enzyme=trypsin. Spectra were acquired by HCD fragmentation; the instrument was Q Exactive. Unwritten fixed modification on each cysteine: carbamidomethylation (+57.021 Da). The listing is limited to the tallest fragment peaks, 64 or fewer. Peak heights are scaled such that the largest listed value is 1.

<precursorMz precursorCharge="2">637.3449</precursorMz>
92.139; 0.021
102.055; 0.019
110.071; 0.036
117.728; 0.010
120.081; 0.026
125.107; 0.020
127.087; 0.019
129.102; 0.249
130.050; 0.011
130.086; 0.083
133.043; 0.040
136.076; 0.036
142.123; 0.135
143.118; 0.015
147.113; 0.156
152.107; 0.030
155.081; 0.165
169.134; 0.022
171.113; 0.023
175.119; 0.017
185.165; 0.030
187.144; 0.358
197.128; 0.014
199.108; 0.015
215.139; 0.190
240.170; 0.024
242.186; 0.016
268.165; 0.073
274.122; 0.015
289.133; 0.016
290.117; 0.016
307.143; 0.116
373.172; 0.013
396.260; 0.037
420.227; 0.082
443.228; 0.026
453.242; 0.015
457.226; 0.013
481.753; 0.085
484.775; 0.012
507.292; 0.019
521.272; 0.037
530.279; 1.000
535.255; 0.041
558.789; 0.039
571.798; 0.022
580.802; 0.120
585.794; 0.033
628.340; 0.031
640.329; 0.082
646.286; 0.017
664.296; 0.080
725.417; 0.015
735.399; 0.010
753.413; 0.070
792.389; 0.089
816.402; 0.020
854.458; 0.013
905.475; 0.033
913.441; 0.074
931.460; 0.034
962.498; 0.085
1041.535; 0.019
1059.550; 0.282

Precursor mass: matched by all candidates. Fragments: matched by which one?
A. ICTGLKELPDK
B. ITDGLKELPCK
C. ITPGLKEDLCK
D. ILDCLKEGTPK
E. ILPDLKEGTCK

Answer: C
Matching the b and y ions to the spectrum gives 3 for A, 6 for B, 15 for C, 2 for D and 3 for E.

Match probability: 99%
Ion assignments: 147.113: y1 | 307.143: y2 | 420.227: y3 | 535.255: y4 | 664.296: y5 | 792.389: y6 | 905.475: y7 | 453.242: y7²⁺ | 962.498: y8 | 481.753: y8²⁺ | 1059.550: y9 | 530.279: y9²⁺ | 580.802: y10²⁺ | 215.139: b2 | 854.458: b8 | 129.102: y1-H2O | 130.086: y1-NH3 | 289.133: y2-H2O | 290.117: y2-NH3 | 646.286: y5-H2O | 1041.535: y9-H2O | 521.272: y9-H2O²⁺ | 571.798: y10-H2O²⁺ | 197.128: b2-H2O | 187.144: a2 | 628.340: precursor-H2O²⁺ | 127.087: int PG-CO | 143.118: int GL-CO | 155.081: int PG | 171.113: int GL | 199.108: int TP | 242.186: int LK | 268.165: int PGL | 274.122: int LC | 373.172: int KED | 396.260: int PGLK | 640.329: int PGLKED | 102.055: immonium E | 133.043: immonium C(cam)